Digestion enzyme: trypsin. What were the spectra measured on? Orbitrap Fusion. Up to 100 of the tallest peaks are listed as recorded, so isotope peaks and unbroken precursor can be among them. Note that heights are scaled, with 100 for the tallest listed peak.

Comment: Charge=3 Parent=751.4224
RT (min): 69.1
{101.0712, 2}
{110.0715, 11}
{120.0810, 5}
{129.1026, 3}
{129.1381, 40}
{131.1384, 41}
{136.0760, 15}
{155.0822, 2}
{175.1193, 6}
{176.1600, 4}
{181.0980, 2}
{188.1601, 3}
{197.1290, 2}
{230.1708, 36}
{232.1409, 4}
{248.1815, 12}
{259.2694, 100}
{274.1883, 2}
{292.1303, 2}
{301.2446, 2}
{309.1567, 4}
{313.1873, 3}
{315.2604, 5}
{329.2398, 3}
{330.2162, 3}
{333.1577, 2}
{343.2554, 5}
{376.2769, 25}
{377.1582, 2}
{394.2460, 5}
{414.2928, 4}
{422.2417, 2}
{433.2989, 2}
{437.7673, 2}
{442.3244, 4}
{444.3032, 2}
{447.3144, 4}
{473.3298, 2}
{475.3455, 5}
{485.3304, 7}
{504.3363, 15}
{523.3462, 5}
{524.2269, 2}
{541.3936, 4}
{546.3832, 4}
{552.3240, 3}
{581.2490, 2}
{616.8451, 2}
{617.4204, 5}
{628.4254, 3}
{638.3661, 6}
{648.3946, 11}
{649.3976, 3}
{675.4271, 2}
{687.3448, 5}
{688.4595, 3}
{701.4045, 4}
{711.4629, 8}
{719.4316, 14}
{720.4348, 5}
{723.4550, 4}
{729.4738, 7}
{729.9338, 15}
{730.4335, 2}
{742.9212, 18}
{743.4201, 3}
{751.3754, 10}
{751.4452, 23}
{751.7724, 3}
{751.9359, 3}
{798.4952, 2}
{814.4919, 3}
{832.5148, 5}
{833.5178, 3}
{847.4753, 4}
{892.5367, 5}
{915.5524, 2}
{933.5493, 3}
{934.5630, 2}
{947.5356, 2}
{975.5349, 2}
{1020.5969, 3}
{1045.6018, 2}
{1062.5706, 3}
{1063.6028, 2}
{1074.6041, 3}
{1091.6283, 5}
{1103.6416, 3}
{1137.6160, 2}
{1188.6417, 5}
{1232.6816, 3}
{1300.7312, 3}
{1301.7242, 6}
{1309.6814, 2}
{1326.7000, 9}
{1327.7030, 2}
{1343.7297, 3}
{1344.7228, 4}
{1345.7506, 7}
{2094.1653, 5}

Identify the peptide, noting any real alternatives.
1) [TMT6plex]-VIVSTYQAVSGAGN[Deamidated]EAVK[TMT6plex] - fairly high, 95%

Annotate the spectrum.
101.0712 (imm(Q)), 129.1381 (reporter), 131.1384 (reporter), 136.0760 (imm(Y)), 230.1708 (whole tag), 301.2446 (a1), 329.2398 (b1), 376.2769 (y1), 442.3244 (b2), 475.3455 (y2), 541.3936 (b3), 546.3832 (y3), 616.8451 (y11²⁺), 628.4254 (b4), 675.4271 (y4), 711.4629 (b5-H2O), 729.4738 (b5), 847.4753 (y6), 892.5367 (b6), 975.5349 (y8), 1020.5969 (b7), 1062.5706 (y9), 1074.6041 (b8-NH3), 1091.6283 (b8), 1232.6816 (y11)

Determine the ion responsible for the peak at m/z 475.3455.
m/z 475.3455 represents y2, namely the last 2 residues (VK), charge 1+.